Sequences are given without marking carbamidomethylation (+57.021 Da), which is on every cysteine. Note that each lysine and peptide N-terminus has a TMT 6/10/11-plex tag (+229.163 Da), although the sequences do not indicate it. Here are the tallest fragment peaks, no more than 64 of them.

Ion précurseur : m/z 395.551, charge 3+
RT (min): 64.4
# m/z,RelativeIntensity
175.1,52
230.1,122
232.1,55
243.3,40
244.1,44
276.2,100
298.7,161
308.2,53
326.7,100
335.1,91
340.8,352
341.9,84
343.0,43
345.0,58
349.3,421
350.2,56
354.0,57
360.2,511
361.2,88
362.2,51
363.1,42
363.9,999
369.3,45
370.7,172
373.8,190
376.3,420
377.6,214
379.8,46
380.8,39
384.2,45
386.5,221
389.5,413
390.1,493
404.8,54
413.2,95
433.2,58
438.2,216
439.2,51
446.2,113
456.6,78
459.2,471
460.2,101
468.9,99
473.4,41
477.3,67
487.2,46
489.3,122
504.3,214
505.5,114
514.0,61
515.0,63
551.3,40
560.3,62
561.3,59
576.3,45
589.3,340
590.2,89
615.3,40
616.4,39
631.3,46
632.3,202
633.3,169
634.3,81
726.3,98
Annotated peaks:
175.1	y1 +R
232.1	y2 +G
360.2	y3 +Q
459.2	y4 +V
230.1	y4++
298.7	y5++ +H
589.3	b3 +VME
726.3	b4 +H
363.9	b4++
413.2	b5++ +V
477.3	b6++ +Q
389.5	p-H2O+++
361.2	y3 isotope
590.2	b3 isotope
Proposed peptide: VMEHVQGR
Chance of being right: 99%
Competing matches: none
Modified residues: only the fixed ones
Molecular formula: C47[13C]4H86N15[15N]O14S
Theoretical neutral mass: 1183.6335 Da
Cleavages seen: 5 of 7
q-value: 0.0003
Protein match: Acyl-CoA dehydrogenase family member 11 (Acad11, B3DMA2)
Species: Rattus norvegicus
Precursor neutral mass: 1183.631 Da

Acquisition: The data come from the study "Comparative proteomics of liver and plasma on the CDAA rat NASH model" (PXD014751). Sampled organism(s): Rattus norvegicus. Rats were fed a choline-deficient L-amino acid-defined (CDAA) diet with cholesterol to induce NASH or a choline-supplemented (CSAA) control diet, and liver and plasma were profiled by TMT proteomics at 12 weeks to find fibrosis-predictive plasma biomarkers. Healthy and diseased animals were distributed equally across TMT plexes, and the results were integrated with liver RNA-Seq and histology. The sample: strain: Han Wistar (RjHan:WI); time: 12 weeks on diet; diet: CDAA and CSAA animals mixed in one TMT plex. Protein cleavage by trypsin. Spectra were recorded on Orbitrap Fusion Lumos using CID fragmentation. Expect fragment mass errors of up to 0.5 m/z.